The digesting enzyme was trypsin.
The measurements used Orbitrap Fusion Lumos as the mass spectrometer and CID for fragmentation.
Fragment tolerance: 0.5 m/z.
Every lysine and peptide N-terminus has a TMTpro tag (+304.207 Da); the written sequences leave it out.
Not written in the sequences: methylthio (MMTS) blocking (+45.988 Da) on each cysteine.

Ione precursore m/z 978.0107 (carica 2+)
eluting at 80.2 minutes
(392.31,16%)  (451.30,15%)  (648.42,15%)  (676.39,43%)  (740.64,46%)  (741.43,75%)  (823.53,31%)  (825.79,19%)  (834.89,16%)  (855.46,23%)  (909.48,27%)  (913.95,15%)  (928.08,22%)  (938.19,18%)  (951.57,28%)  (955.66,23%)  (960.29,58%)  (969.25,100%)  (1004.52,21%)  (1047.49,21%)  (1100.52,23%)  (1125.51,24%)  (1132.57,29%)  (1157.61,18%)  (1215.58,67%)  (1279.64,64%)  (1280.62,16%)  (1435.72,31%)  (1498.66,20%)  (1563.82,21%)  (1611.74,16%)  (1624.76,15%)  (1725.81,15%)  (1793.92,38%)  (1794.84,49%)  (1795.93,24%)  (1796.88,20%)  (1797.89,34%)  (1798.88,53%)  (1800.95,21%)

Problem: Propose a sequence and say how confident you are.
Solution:
1) SQGVFQCGPASVIGVR: 99%

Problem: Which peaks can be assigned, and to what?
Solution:
prec-H2O²⁺	969.25
y12	1279.64
b4	676.39
y14	1435.72
b5	823.53
y11	1132.57
b6	951.57
b7	1100.52
y9	855.46
y10	1004.52
y15	1563.82
b8	1157.61
y12 isotope	1280.62
b1	392.31
a4	648.42
b13	1624.76

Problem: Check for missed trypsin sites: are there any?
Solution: Missed sites: 0.